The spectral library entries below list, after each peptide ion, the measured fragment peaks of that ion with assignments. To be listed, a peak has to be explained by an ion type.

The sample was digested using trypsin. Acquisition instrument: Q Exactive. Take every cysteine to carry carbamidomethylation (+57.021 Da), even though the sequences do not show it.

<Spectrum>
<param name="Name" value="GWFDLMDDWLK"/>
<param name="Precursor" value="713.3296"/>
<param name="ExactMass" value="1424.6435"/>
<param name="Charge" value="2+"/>
<ions>
  <ion productMz="244.107" int="100" assignment="b2"/>
  <ion productMz="216.111" int="63" assignment="a2"/>
  <ion productMz="1035.474" int="38" assignment="y8"/>
  <ion productMz="807.361" int="30" assignment="y6"/>
  <ion productMz="920.445" int="25" assignment="y7"/>
  <ion productMz="1182.532" int="25" assignment="y9"/>
  <ion productMz="159.090" int="23" assignment="imm. W"/>
  <ion productMz="676.324" int="22" assignment="y5"/>
  <ion productMz="417.135" int="13" assignment="internal DDW"/>
  <ion productMz="561.299" int="8" assignment="y4"/>
  <ion productMz="446.273" int="7" assignment="y3"/>
  <ion productMz="362.098" int="7" assignment="internal MDD"/>
  <ion productMz="376.183" int="6" assignment="internal FDL"/>
  <ion productMz="260.194" int="5" assignment="y2"/>
</ions>
</Spectrum>
Certainty: 99%